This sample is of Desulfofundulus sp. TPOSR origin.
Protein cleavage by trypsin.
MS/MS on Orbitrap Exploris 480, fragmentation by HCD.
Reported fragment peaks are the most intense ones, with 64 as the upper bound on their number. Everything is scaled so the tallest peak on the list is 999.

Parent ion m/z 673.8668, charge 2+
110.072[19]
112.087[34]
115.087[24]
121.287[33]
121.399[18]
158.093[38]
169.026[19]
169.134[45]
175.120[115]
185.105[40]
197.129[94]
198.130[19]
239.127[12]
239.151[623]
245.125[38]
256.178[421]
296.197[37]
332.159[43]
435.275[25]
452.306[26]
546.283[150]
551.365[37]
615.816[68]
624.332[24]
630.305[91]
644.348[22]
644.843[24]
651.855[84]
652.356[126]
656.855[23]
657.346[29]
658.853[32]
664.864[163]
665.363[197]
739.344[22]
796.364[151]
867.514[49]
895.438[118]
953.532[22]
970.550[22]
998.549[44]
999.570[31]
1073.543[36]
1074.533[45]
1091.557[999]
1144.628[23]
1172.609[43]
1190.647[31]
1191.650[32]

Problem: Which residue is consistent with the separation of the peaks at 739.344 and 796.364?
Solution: The residue matching the gap of 57.020 is glycine (G), residue mass 57.021.

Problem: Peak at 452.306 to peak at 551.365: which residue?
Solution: A difference of 99.059 is observed; it matches valine (V), residue mass 99.068.

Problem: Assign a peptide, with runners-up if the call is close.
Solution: VRPVVGTTGMSSR (confidence 99%)

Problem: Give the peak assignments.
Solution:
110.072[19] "?"
112.087[34] "imm. R-17"
115.087[24] "?"
121.287[33] "?"
121.399[18] "?"
158.093[38] "y1-17"
169.026[19] "?"
169.134[45] "internal-PV-28"
175.120[115] "y1"
185.105[40] "?"
197.129[94] "internal-PV"
198.130[19] "internal-PV M+1"
239.127[12] "?"
239.151[623] "b2-17"
245.125[38] "y2-17"
256.178[421] "b2"
296.197[37] "internal-PVV"
332.159[43] "y3-17"
435.275[25] "b4-17"
452.306[26] "b4"
546.283[150] "y11(2+)"
551.365[37] "b5"
615.816[68] "y12-17(2+)"
624.332[24] "y12(2+)"
630.305[91] "?"
644.348[22] "?"
644.843[24] "?"
651.855[84] "?"
652.356[126] "?"
656.855[23] "?"
657.346[29] "?"
658.853[32] "?"
664.864[163] "p-18(2+)"
665.363[197] "p-17(2+)"
739.344[22] "y7"
796.364[151] "y8"
867.514[49] "b9"
895.438[118] "y9"
953.532[22] "?"
970.550[22] "a10"
998.549[44] "b10"
999.570[31] "?"
1073.543[36] "y11-18"
1074.533[45] "y11-17"
1091.557[999] "y11"
1144.628[23] "?"
1172.609[43] "b12"
1190.647[31] "?"
1191.650[32] "?"

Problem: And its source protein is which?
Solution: 4-hydroxy-tetrahydrodipicolinate reductase (dapB, A0A1M6B6A5, Desulfofundulus thermosubterraneus), residues 80 to 92.

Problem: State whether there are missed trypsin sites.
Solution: No, none.